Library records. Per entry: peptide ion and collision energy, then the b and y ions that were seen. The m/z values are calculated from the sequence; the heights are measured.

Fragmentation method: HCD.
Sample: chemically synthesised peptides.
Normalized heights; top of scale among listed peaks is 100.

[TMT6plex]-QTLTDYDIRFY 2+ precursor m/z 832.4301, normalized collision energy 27
(329.150, 2.0) <y_2>
(358.229, 7.0) <b_1>
(459.276, 4.0) <b_2>
(485.251, 2.0) <y_3>
(572.361, 5.0) <b_3>
(598.335, 99.0) <y_4>
(668.359, 13.0) <b_9 2+>
(673.408, 4.0) <b_4>
(713.362, 1.0) <y_5>
(741.893, 6.0) <b_10 2+>
(788.435, 31.0) <b_5>
(876.425, 25.0) <y_6>
(951.498, 3.0) <b_6>
(991.452, 2.0) <y_7>
(1066.525, 100.0) <b_7>
(1092.500, 5.0) <y_8>
(1179.609, 4.0) <b_8>
(1205.584, 3.0) <y_9>
(1306.631, 9.0) <y_10>

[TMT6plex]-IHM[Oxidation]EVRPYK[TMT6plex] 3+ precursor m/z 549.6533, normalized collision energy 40
(240.660, 11.0) <b_2 2+>
(314.178, 6.0) <b_3 2+>
(318.700, 16.0) <y_3 2+>
(343.254, 58.0) <b_1>
(376.276, 46.0) <y_1>
(378.699, 10.0) <b_4 2+>
(396.750, 5.0) <y_4 2+>
(446.284, 77.0) <y_5 2+>
(480.313, 35.0) <b_2>
(510.806, 8.0) <y_6 2+>
(539.339, 24.0) <y_2>
(627.349, 3.0) <b_3>
(636.392, 100.0) <y_3>
(652.853, 2.0) <y_8 2+>
(756.391, 9.0) <b_4>
(792.493, 6.0) <y_4>
(891.561, 3.0) <y_5>
(1020.604, 3.0) <y_6>

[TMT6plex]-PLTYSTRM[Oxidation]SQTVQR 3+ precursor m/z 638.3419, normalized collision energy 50
(175.119, 100.0) <y_1>
(303.178, 12.0) <y_2>
(327.223, 3.0) <b_1>
(402.246, 13.0) <y_3>
(440.307, 39.0) <b_2>
(503.294, 10.0) <y_4>
(511.264, 2.0) <y_8 2+>
(524.803, 3.0) <b_7 2+>
(541.355, 47.0) <b_3>
(631.352, 20.0) <y_5>
(704.418, 13.0) <b_4>
(718.384, 16.0) <y_6>
(756.390, 2.0) <b_11 2+>
(791.450, 13.0) <b_5>
(892.498, 5.0) <b_6>

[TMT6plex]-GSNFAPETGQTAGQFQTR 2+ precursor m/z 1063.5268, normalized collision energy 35
(175.119, 18.3) <y_1>
(276.167, 6.1) <y_2>
(287.192, 13.4) <b_1>
(374.224, 15.9) <b_2>
(488.267, 53.7) <b_3>
(551.294, 7.3) <y_4>
(635.335, 84.1) <b_4>
(706.372, 100.0) <b_5>
(710.844, 1.2) <y_13 2+>
(736.374, 11.0) <y_6>
(803.425, 3.7) <b_6>
(807.411, 13.4) <y_7>
(908.458, 11.0) <y_8>
(932.468, 18.3) <b_7>
(1033.515, 12.2) <b_8>
(1036.517, 6.1) <y_9>
(1090.537, 4.9) <b_9>
(1093.538, 14.6) <y_10>
(1194.586, 25.6) <y_11>
(1218.595, 9.8) <b_10>
(1319.643, 6.1) <b_11>
(1323.629, 7.3) <y_12>
(1390.680, 4.9) <b_12>
(1420.682, 95.1) <y_13>
(1447.702, 4.9) <b_13>
(1491.719, 26.8) <y_14>
(1575.760, 3.7) <b_14>
(1638.787, 8.5) <y_15>
(1722.828, 1.2) <b_15>
(1752.830, 3.7) <y_16>
(1839.862, 2.4) <y_17>
(1951.935, 4.9) <b_17>

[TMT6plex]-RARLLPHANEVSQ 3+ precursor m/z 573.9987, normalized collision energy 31
(147.076, 37.0) <y_1>
(234.108, 43.0) <y_2>
(537.348, 9.0) <b_7 2+>
(572.867, 7.0) <b_8 2+>
(629.888, 11.0) <b_9 2+>
(694.410, 100.0) <b_10 2+>
(743.944, 59.0) <b_11 2+>
(787.460, 29.0) <b_12 2+>

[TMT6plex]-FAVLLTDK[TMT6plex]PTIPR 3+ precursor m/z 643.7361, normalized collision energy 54
(175.119, 33.0) <y_1>
(272.172, 36.0) <y_2>
(377.239, 64.0) <b_1>
(385.256, 9.0) <y_3>
(448.276, 100.0) <b_2>
(470.811, 5.0) <y_6 2+>
(547.344, 77.0) <b_3>
(583.356, 15.0) <y_5>
(660.428, 31.0) <b_4>
(773.512, 7.0) <b_5>
(940.614, 9.0) <y_6>
(989.587, 5.0) <b_7>
(1055.641, 3.0) <y_7>

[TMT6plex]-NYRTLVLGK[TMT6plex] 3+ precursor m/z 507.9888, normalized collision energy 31
(273.694, 9.0) <y_3 2+>
(332.192, 32.0) <b_3 2+>
(344.213, 7.0) <b_1>
(376.276, 17.0) <y_1>
(382.716, 14.0) <b_4 2+>
(433.297, 100.0) <y_2>
(439.258, 15.0) <b_5 2+>
(488.793, 27.0) <b_6 2+>
(545.335, 21.0) <b_7 2+>
(546.381, 96.0) <y_3>
(573.845, 6.0) <b_8 2+>
(589.877, 8.0) <y_8 2+>
(645.450, 33.0) <y_4>
(758.534, 14.0) <y_5>
(859.581, 16.0) <y_6>
(877.509, 3.0) <b_5>
(976.578, 7.0) <b_6>
(1089.662, 4.0) <b_7>
(1146.683, 2.0) <b_8>

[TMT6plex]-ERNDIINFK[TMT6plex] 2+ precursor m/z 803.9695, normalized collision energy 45
(359.213, 53.9) <b_1>
(372.696, 25.6) <b_4 2+>
(376.276, 38.5) <y_1>
(515.314, 28.2) <b_2>
(523.344, 20.5) <y_2>
(629.357, 25.6) <b_3>
(637.387, 23.1) <y_3>
(744.384, 100.0) <b_4>
(750.471, 10.3) <y_4>
(857.468, 15.4) <b_5>
(970.552, 5.1) <b_6>
(1084.595, 10.3) <b_7>

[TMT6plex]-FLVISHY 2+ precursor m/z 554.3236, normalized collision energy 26
(182.081, 11.0) <y_1>
(319.140, 33.0) <y_2>
(377.239, 4.0) <b_1>
(406.172, 19.0) <y_3>
(463.787, 39.0) <b_6 2+>
(490.323, 10.0) <b_2>
(589.391, 28.0) <b_3>
(702.475, 48.0) <b_4>
(789.507, 100.0) <b_5>

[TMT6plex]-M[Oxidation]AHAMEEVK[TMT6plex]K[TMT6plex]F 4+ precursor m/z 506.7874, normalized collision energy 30
(166.086, 4.3) <y_1>
(293.154, 86.0) <b_3 2+>
(328.673, 58.1) <b_4 2+>
(377.206, 2.1) <b_1>
(394.193, 7.5) <b_5 2+>
(440.805, 16.1) <y_3 2+>
(448.243, 8.6) <b_2>
(456.937, 2.1) <y_7 3+>
(458.715, 12.9) <b_6 2+>
(490.339, 23.7) <y_4 2+>
(501.268, 8.6) <b_9 3+>
(523.344, 8.6) <y_2>
(526.302, 9.7) <y_9 3+>
(549.981, 2.1) <y_10 3+>
(554.860, 44.1) <y_5 2+>
(572.770, 2.1) <b_8 2+>
(585.302, 16.1) <b_3>
(619.381, 100.0) <y_6 2+>
(684.902, 100.0) <y_7 2+>
(720.420, 68.8) <y_8 2+>

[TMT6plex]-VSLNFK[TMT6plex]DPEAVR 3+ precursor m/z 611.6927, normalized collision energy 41
(175.119, 29.0) <y_1>
(274.187, 2.0) <y_2>
(329.239, 11.0) <b_1>
(345.224, 15.0) <y_3>
(416.271, 10.0) <b_2>
(474.267, 1.0) <y_4>
(529.355, 6.0) <b_3>
(571.320, 100.0) <y_5>
(574.366, 6.0) <b_6 2+>
(631.879, 41.0) <b_7 2+>
(643.398, 10.0) <b_4>
(652.862, 1.0) <y_9 2+>
(686.347, 2.0) <y_6>
(709.404, 1.0) <y_10 2+>
(744.927, 9.0) <b_9 2+>
(752.920, 3.0) <y_11 2+>
(780.445, 3.0) <b_10 2+>
(790.466, 4.0) <b_5>